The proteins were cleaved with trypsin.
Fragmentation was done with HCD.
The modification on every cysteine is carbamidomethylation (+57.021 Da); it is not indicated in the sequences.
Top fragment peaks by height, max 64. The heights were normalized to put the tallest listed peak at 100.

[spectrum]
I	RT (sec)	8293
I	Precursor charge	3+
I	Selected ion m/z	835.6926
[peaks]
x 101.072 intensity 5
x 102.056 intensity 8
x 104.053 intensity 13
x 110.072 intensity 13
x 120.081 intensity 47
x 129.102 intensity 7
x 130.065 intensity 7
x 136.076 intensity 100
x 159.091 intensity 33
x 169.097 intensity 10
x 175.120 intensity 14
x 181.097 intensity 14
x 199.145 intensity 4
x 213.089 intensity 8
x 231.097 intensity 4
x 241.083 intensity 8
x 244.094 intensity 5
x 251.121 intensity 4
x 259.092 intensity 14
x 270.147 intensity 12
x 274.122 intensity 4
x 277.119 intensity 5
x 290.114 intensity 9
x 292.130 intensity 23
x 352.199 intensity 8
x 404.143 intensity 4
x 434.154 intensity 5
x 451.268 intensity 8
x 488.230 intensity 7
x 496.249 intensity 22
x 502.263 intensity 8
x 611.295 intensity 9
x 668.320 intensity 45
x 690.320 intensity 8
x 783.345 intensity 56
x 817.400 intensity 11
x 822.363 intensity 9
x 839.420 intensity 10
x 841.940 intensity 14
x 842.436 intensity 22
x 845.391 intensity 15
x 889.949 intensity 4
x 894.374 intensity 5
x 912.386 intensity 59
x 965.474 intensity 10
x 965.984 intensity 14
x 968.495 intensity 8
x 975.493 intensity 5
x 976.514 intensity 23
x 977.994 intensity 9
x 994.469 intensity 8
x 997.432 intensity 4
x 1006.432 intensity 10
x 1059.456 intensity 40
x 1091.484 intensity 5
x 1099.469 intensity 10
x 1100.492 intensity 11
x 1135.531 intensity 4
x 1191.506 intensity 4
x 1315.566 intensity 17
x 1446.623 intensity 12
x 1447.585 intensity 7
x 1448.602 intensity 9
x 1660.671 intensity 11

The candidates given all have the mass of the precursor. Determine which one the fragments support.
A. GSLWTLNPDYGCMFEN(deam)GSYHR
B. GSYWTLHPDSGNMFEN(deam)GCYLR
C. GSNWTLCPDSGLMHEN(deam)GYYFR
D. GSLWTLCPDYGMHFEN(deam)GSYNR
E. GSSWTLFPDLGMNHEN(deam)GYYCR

(B)
For the b and y ions, the match counts are 1 for A, 14 for B, 1 for C, 1 for D and 2 for E.

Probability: 99%
Peak identities: 102.056 = immonium E; 104.053 = immonium M; 110.072 = immonium H; 120.081 = immonium F; 136.076 = immonium Y; 159.091 = immonium W; 175.120 = y1; 213.089 = PD internal; 277.119 = FE internal; 290.114 = b3-18; 352.199 = TLH internal; 451.268 = y3; 611.295 = y4; 668.320 = y5; 690.320 = b6-18; 783.345 = y6; 817.400 = a7; 845.391 = b7; 894.374 = y7-18; 912.386 = y7; 997.432 = y17-18^2+; 1006.432 = y17^2+; 1059.456 = y8; 1099.469 = y18^2+; 1315.566 = b12; 1446.623 = b13; 1448.602 = y12; 1660.671 = y14